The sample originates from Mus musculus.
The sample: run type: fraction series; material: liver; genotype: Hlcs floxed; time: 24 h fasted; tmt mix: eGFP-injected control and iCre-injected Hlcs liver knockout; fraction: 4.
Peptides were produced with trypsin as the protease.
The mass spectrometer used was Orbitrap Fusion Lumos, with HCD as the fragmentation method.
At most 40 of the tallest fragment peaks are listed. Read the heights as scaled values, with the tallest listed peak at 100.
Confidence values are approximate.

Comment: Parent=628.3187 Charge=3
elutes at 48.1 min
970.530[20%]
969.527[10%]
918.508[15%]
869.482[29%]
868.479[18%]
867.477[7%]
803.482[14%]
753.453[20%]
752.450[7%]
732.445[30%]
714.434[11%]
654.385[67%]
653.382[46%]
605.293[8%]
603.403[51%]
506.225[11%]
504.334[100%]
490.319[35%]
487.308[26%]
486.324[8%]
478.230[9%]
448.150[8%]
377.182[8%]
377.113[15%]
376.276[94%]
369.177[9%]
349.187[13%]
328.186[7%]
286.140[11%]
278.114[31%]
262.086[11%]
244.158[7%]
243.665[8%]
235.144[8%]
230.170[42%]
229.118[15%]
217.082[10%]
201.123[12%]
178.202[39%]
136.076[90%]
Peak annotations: y_2 (504.33) | y_1 (376.28) | imm Y (136.08) | y_3 (603.40) | intact tag (230.17) | b_3 (278.11) | y_4 (732.45) | y_2-NH3 (487.31) | NM(ox)D internal (377.11) | VE internal (229.12) | y_6 (918.51) | y_5 (803.48) | a_4 (349.19) | VE-CO internal (201.12) | NM(ox) internal (262.09) | b_5 (506.23) | y_4-H2O (714.43) | a_5 (478.23) | b_6 (605.29) | y_2-H2O (486.32) | NM(ox)DA internal (448.15) | b_4 (377.18) | y_2-NH3 2+ (244.16) | VEV internal (328.19)
Best match: GGYVEVVNM(ox)DAEVQK(tmt)
ID confidence: almost certain
Other contenders: nothing close
Calculated monoisotopic mass: 1881.9345 Da | Mass error: -0.1 ppm | Matched intensity: 65% | Bond coverage: 10 of 14 | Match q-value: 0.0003 | Source protein: Alanine aminotransferase 1 (Gpt, Q8QZR5) | Location: 324-338 | Residues the ladder does not order: G1-Y3, V7-M9